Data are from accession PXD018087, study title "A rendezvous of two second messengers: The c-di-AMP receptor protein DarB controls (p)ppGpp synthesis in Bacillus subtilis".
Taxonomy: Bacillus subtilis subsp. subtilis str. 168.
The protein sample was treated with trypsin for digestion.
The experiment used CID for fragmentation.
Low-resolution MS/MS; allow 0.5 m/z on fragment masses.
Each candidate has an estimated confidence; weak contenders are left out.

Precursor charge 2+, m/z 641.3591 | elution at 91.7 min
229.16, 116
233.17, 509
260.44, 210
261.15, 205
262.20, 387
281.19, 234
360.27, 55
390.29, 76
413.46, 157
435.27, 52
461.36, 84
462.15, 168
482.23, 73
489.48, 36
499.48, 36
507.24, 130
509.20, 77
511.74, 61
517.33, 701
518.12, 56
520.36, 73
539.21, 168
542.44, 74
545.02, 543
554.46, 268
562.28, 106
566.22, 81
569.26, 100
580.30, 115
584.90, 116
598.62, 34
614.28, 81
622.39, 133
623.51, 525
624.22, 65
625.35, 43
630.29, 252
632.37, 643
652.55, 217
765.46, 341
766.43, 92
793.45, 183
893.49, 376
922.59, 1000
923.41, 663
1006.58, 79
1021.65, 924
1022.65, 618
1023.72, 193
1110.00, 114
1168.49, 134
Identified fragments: 517.33 -> y4, 630.29 -> y5, 793.45 -> y6, 922.59 -> y7, 462.15 -> y7²⁺, 1021.65 -> y8, 1168.49 -> y9, 584.90 -> y9²⁺, 261.15 -> b2, 360.27 -> b3, 489.48 -> b4, 652.55 -> b5, 765.46 -> b6, 893.49 -> b7, 1006.58 -> b8, 499.48 -> y4-H2O, 233.17 -> a2, 461.36 -> a4, 624.22 -> a5, 632.37 -> prec-H2O²⁺, 766.43 -> b6+i, 923.41 -> y7+i, 1022.65 -> y8+i
Call: LFVEYLQIEK (confidence 0.99)
Precursor error: +1.6 ppm; Explained intensity: 64%; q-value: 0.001; From protein: Tyrosine recombinase XerC (xerC, P39776); Residues: 10-19; Protein's organism: Bacillus subtilis; Measured neutral mass: 1280.704 Da; Residues the ladder does not order: E9-K10